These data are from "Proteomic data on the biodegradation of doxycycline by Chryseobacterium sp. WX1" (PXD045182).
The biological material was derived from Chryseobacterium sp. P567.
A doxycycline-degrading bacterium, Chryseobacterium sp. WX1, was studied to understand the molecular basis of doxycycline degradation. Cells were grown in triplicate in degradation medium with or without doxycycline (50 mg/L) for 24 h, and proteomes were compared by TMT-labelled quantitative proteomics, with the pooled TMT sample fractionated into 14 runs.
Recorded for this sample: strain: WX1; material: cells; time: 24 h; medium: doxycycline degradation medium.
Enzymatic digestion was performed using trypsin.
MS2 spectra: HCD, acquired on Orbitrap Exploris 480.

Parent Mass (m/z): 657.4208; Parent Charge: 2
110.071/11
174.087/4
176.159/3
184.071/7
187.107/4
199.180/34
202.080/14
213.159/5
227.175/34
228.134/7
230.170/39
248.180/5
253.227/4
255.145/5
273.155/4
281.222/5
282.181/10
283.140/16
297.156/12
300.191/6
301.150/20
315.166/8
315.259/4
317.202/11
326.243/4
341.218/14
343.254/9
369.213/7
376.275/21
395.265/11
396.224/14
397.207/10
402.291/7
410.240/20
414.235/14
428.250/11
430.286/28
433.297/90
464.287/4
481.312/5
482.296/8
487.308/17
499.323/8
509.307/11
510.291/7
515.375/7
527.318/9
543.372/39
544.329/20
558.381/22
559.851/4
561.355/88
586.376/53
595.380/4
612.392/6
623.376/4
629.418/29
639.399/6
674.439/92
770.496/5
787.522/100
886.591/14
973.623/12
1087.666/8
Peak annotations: {"y1 +K[+229.1629]": 376.275, "y2 +G": 433.297, "y3 +Q": 561.355, "y4 +L": 674.439, "y5 +L": 787.522, "y6 +V": 886.591, "y7 +S": 973.623, "y8 +N": 1087.666, "b2 +LL": 227.175, "b3 +N": 341.218, "b4 +S": 428.250, "b5 +V": 527.318, "y5-17": 770.496, "b4-18": 410.240, "b5-18": 509.307, "b5-17": 510.291, "b6-17": 623.376, "a2": 199.180, "a5": 499.323, "NS-28 internal": 174.087, "NS-18 internal": 184.071, "SV internal": 187.107, "NS internal": 202.080, "VL internal": 213.159, "LN internal": 228.134, "SVL-18 internal": 282.181, "NSV-18 internal": 283.140, "LNS-18 internal": 297.156, "SVL internal": 300.191, "NSV internal": 301.150, "LNS internal": 315.166, "VLL internal": 326.243, "LNSV internal": 414.235, "tag ion": 230.170}
Leading candidate: LLNSVLLQGK[+229.1629] - 0.99
Modifications: a TMT 6/10/11-plex tag on K10; Calculated mass: 1312.8281 Da; Matched intensity: 67%; Cleavages seen: 8 of 9; Precursor neutral mass: 1312.827 Da